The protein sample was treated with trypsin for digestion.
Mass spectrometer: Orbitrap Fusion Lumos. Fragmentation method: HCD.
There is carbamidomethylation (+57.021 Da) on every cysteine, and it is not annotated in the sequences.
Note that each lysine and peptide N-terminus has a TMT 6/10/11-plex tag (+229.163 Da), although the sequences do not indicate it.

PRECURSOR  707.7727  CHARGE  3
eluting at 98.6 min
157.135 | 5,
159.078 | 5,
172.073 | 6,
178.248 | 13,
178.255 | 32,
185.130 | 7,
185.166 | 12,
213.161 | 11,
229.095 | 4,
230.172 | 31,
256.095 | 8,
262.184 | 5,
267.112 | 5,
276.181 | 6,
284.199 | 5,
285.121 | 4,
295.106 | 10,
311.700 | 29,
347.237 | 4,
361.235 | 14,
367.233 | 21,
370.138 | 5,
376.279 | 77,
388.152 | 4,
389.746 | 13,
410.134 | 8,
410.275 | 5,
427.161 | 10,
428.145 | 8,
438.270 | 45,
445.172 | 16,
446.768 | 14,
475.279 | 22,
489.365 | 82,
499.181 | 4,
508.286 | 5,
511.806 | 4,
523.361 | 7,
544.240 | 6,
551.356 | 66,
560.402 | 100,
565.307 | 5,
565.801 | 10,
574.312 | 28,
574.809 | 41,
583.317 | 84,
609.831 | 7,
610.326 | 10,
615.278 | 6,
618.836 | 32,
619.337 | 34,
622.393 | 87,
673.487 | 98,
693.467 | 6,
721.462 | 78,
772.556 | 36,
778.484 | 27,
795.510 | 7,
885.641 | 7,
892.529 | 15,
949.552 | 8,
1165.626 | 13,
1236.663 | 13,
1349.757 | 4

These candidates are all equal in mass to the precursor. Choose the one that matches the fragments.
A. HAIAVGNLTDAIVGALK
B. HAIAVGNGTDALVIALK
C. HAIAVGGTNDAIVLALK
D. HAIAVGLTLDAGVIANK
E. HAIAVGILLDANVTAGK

Pick B, HAIAVGNGTDALVIALK. The b and y ion matches total 15 for A, 25 for B, 21 for C, 11 for D and 11 for E.

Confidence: 99%
Labelled peaks: {"y3": 560.402, "y4": 673.487, "b4": 622.393, "b10++": 583.317, "y2": 489.365, "b5": 721.462, "y1": 376.279, "b3": 551.356, "b2": 438.270, "b10-NH3++": 574.809, "y5": 772.556, "b11++ 13C": 619.337, "b11++": 618.836, "cleaved tag": 230.172, "b4++": 311.700, "b10-H2O++": 574.312, "b6": 778.484, "b8++": 475.279, "b1": 367.233, "b7": 892.529, "b5++": 361.235, "b7++": 446.768, "b6++": 389.746, "b11": 1236.663, "b10": 1165.626, "internal LV-CO": 185.166, "internal LV": 213.161, "b11-NH3++": 610.326, "b8": 949.552, "b11-H2O++": 609.831, "y6": 885.641, "a3": 523.361, "internal AI": 185.130, "a5": 693.467, "b3++": 276.181, "internal GN": 172.073, "internal AI-CO": 157.135, "internal IAV": 284.199, "internal GT": 159.078, "a2": 410.275, "internal NGTD": 388.152, "b12": 1349.757, "internal GNG": 229.095}